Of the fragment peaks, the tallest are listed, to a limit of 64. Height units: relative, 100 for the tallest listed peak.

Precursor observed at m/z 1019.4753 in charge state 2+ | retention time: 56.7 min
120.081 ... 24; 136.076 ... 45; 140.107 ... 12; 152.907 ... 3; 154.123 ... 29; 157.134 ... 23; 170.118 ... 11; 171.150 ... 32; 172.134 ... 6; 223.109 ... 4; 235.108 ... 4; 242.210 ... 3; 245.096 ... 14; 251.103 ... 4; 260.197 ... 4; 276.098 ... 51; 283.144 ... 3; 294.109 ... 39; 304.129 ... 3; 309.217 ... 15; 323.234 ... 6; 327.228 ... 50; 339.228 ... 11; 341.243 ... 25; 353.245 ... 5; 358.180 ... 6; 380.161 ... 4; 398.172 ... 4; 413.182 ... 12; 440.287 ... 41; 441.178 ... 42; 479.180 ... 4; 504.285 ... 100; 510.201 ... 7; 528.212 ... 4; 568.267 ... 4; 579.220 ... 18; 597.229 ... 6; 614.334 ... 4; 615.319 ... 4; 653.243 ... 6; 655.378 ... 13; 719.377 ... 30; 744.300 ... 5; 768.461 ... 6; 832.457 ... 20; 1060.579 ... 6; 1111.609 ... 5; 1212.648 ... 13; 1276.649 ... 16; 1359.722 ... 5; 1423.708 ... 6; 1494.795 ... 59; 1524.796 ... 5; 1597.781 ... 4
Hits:
1. [Carbamyl]-SYFSSFTDDIISQPM[Oxidation]LK (very likely, 90%)
Mods: carbamylation on the N-terminus and oxidation on M15
Precursor mass error: -2.0 ppm
Bond coverage: 10 of 16
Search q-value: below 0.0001
Ion assignments:
* 120.08 = imm F
* 136.08 = imm Y
* 235.11 = FS internal
* 245.10 = PM[Oxidation] internal
* 260.20 = y2+
* 276.10 = b2-H2O+
* 294.11 = b2+
* 358.18 = PM[Oxidation]L internal
* 380.16 = YFS-H2O internal
* 398.17 = YFS internal
* 413.18 = a3+
* 440.29 = y4-CH4SO+
* 441.18 = b3+
* 479.18 = FTDD internal
* 504.29 = y4+
* 510.20 = b4-H2O+
* 528.21 = b4+
* 597.23 = b5-H2O+
* 615.32 = y5-NH3+
* 655.38 = y6-CH4SO+
* 719.38 = y6+
* 744.30 = b6-H2O+
* 768.46 = y7-CH4SO+
* 832.46 = y7+
* 1060.58 = y9+
* 1111.61 = y10-CH4SO+
* 1212.65 = y11-CH4SO+
* 1276.65 = y11+
* 1359.72 = y12-CH4SO+
* 1423.71 = y12+
* 1597.78 = y14+

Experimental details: The sample analysed here came from Mus musculus. Proteolysis was carried out with trypsin. How were the ions fragmented? By HCD.